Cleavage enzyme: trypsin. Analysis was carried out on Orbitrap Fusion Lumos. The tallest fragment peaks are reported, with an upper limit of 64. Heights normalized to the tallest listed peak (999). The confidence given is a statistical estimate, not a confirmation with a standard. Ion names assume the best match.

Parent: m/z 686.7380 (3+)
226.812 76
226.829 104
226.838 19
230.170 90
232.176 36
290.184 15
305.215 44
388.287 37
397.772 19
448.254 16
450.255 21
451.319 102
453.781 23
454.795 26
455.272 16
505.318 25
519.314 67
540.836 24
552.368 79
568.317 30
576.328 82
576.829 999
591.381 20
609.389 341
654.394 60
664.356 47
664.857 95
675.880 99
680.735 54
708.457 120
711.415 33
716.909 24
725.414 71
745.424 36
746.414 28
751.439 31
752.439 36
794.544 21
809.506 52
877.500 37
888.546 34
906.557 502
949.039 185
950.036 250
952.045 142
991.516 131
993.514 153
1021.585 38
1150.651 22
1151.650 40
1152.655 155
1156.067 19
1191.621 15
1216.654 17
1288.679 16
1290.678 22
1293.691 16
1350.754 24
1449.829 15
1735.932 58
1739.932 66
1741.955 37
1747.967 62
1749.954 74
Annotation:
- y1+ +K[TMTpro], 451.319
- y2+ +T, 552.368
- y3+ +G, 609.389
- y4+ +V, 708.457
- y5+ +T, 809.506
- y6+ +P, 906.557
- y6++, 453.781
- y7+ +D, 1021.585
- b2+ +[TMTpro]-GK[TMTpro], 794.544
- b2++, 397.772
- b3++ +N, 454.795
- b4++ +E, 519.314
- b5+ +D, 1152.655
- b5++, 576.829
- b7+ +PT, 1350.754
- b7++, 675.880
- b8+ +V, 1449.829
- b8++, 725.414
- y3-H2O+, 591.381
- y6-H2O+, 888.546
- b5-NH3++, 568.317
- prec-H2O+++, 680.735
- intact tag, 305.215
Assignment: [TMTpro]-GK[TMTpro]NEDPTVGTK[TMTpro] [confident, 99%]
Elemental formula: C71[13C]21H155N17[15N]6O28 | Calculated monoisotopic mass: 2057.1939 Da | Intensity explained: 56% | Cleavages seen: 9 of 10 | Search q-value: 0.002 | Source protein: Major outer membrane protein (Bd0427, Q6MQN4) | Protein positions: 139-149 | Peptide ends: one end was not made by the enzyme | Order taken from the database: G1-K2